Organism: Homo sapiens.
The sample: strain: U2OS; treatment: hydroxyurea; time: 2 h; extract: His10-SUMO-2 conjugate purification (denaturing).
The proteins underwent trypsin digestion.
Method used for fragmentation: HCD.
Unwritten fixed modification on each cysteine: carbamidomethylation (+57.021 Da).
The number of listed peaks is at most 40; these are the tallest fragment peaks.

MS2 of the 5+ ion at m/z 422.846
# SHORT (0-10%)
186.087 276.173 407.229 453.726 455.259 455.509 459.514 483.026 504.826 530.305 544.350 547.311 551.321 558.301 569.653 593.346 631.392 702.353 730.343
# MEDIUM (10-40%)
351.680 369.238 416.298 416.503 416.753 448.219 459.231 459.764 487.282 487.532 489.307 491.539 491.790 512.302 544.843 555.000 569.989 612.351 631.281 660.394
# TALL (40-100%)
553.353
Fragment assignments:
416.298 → y3
553.353 → y4
504.826 → y8++
369.238 → y9+++
631.392 → y11++
555.000 → y15+++
593.346 → y16+++
612.351 → y17+++
276.173 → b2
448.219 → b4
453.726 → b9++
544.350 → y9-H2O++
544.843 → y9-NH3++
Top hit: FKGDSRSAGVPSRVIHIRK [0.99]
Mods: none
Formula: C92H156N32O25
Monoisotopic mass: 2109.1919 Da
Matched intensity: 43%
Organism: Homo sapiens
Residues the ladder does not order: F1-K2, S5-A8, S12-I15, I17-K19